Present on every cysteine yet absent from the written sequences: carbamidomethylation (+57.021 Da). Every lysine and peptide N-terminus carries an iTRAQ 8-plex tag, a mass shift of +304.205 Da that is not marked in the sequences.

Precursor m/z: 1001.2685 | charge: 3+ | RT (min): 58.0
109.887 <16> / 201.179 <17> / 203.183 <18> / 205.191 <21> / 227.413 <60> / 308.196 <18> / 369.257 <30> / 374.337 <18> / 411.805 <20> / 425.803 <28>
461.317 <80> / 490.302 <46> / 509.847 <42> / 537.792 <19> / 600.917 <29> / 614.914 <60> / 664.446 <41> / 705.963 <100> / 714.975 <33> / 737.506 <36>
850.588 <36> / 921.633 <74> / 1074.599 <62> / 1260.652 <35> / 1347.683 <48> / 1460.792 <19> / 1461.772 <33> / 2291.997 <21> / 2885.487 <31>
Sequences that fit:
1. KLAPPLVTLLSGEPEVQYVALR 99%
PTMs: only the fixed ones | Monoisotopic mass: 3000.7837 Da | Precursor mass error: -0.0 ppm | Intensity explained: 70% | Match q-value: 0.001 | Precursor neutral mass: 3000.784 Da | Stretches of unproven order: P5-L6, G12-E13, P14-R22
Assignments:
1074.60	y9
537.79	y9++
1260.65	y11 +GE
1347.68	y12 +S
1460.79	y13 +L
737.51	b1 +K
369.26	b1++
850.59	b2 +L
425.80	b2++
921.63	b3 +A
461.32	b3++
509.85	b4++ +P
614.91	b6++ +PL
664.45	b7++ +V
714.98	b8++ +T
705.96	b8-H2O++
308.20	internal PPL

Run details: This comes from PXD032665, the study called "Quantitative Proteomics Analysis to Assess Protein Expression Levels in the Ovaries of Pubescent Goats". The analysed material came from Capra hircus. Experimental condition: strain: Anhui white goat; material: ovary; itraq mix: prepubertal and pubertal ovaries. The digestion used trypsin. Acquisition instrument: Q Exactive HF.